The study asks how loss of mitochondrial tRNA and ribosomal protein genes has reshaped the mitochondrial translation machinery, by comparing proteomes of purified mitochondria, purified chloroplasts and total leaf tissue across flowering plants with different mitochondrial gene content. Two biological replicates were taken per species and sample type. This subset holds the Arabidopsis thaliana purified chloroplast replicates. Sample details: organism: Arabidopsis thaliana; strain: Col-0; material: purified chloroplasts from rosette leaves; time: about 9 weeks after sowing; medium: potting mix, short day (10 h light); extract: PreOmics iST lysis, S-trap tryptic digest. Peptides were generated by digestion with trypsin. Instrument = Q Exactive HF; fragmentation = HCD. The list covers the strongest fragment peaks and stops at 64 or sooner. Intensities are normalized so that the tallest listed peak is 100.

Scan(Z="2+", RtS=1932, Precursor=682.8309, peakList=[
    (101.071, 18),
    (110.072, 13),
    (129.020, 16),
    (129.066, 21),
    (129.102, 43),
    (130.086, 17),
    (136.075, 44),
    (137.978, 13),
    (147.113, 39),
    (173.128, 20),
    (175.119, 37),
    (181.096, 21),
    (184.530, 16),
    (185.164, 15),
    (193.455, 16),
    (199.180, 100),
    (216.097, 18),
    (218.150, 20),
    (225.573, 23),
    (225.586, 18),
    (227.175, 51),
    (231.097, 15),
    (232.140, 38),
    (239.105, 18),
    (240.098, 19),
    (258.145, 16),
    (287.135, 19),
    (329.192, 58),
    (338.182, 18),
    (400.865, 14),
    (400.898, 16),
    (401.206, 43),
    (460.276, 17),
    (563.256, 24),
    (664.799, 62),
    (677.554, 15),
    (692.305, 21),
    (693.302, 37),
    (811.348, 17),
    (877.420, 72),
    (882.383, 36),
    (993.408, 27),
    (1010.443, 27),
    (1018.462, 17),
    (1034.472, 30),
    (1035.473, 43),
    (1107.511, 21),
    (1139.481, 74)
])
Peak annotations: 129.102 [y1-H2O]; 130.086 [y1-NH3]; 147.113 [y1]; 218.150 [y2]; 258.145 [b3]; 460.276 [y4]; 877.420 [y9]; 1018.462 [b11]; 1107.511 [y11]
Peptide: SGITEGSDSALEAK
ID confidence: probable, 90%
Lower-ranked matches: none found
PTMs: none
Monoisotopic mass: 1363.6467 Da
Backbone bonds with an ion: 6 of 13
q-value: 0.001
Precursor neutral mass: 1363.647 Da
Stretches of unproven order: S1-I3, T4-E5, G6-A10